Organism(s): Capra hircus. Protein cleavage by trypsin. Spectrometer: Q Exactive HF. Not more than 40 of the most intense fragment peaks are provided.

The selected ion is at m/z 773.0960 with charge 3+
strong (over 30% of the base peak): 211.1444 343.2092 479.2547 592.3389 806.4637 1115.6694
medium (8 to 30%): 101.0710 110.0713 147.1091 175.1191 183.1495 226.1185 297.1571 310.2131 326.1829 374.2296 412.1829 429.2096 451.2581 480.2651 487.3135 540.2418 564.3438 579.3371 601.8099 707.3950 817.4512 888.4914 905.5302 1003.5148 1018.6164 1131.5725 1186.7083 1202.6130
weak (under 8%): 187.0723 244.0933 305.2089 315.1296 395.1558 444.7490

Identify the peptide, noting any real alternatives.
(+304.21)-C(+71.04)LPQADQAPLVVQVHPAR [90%]

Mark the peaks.
101.0710	immonium Q
110.0713	immonium H
175.1191	y1
183.1495	internal LP-CO
187.0723	internal AD
211.1444	internal LP
226.1185	internal PQ
244.0933	internal DQ
297.1571	internal PQA
310.2131	internal PLV
315.1296	internal QAD
326.1829	y3-NH3
343.2092	y3
412.1829	internal PQAD
479.2547	b1
480.2651	y4
540.2418	internal PQADQ
564.3438	a2
579.3371	y5
592.3389	b2
707.3950	y6
806.4637	y7
817.4512	b4
888.4914	b5
905.5302	y8
1003.5148	b6
1018.6164	y9
1115.6694	y10
1131.5725	b7
1186.7083	y11
1202.6130	b8